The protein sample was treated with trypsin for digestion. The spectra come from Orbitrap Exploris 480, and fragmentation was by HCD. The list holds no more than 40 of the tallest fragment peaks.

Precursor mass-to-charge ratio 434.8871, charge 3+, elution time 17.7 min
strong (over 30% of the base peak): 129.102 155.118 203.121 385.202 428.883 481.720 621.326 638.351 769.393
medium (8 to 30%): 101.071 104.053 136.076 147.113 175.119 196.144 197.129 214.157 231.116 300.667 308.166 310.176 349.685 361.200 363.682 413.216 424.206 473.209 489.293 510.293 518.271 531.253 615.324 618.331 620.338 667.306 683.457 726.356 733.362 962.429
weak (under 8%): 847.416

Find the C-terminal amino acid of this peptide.
Arginine, symbol R.

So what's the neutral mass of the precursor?
Result 1301.639 Da; calc: (m/z − 1.00728) × 3.

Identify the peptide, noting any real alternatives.
QLVDNDEKWR
Confidence: secure

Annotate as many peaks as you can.
101.071 -> a(1), 175.119 -> y(1), 214.157 -> a(2), 300.667 -> y(4)-H2O^2+, 361.200 -> y(2), 424.206 -> y(6)^2+, 428.883 -> p-H2O^3+, 473.209 -> y(7)-NH3^2+, 481.720 -> y(7)^2+, 489.293 -> y(3), 531.253 -> y(8)^2+, 618.331 -> y(4), 667.306 -> b(6)-H2O, 733.362 -> y(5), 847.416 -> y(6), 962.429 -> y(7)

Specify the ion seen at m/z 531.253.
m/z 531.253: y(8)^2+, the last 8 residues (VDNDEKWR), charge 2+.

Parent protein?
Peptidase M1 membrane alanine aminopeptidase (Celly_2536, F0RIK9, Cellulophaga lytica), residues 417 to 426.